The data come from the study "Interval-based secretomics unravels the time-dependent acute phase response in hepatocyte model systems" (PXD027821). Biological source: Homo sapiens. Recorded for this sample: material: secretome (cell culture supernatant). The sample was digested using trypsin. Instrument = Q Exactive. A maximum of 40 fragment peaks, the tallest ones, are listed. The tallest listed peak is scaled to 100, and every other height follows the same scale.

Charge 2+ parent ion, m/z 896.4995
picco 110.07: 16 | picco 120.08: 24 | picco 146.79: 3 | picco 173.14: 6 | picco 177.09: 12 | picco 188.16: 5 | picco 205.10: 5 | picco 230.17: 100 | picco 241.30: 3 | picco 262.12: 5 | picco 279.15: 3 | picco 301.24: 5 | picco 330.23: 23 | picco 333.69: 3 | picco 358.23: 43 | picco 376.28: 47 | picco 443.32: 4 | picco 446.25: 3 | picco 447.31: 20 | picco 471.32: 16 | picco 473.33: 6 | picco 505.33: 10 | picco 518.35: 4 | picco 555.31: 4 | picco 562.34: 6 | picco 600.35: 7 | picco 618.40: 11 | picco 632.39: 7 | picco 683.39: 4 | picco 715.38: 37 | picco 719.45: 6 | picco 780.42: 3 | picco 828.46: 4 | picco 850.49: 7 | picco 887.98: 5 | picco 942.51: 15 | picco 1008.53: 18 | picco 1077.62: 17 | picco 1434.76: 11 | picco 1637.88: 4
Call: [TMT6plex]-QIEDLNMTLEK[TMT6plex] - very strong, 99%
Mods: a TMT 6/10/11-plex tag on the N-terminus and a TMT 6/10/11-plex tag on K11 | Monoisotopic mass: 1790.9854 Da | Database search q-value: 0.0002 | Protein: Cytospin-A (SPECC1L, Q69YQ0) | Position in protein: 661-671 | Organism: Homo sapiens | Precursor neutral mass: 1790.984 Da | Stretches of unproven order: L9-E10
What each peak is: 230.17 tag ion | 376.28 y1 | 358.23 b1 | 715.38 b4 | 330.23 a1 | 1077.62 y7 | 471.32 b2 | 942.51 b6 | 618.40 y3 | 1434.76 y10 | 600.35 b3 | 850.49 y5 | 719.45 y4 | 887.98 precursor-NH3(2+) | 828.46 b5 | 443.32 a2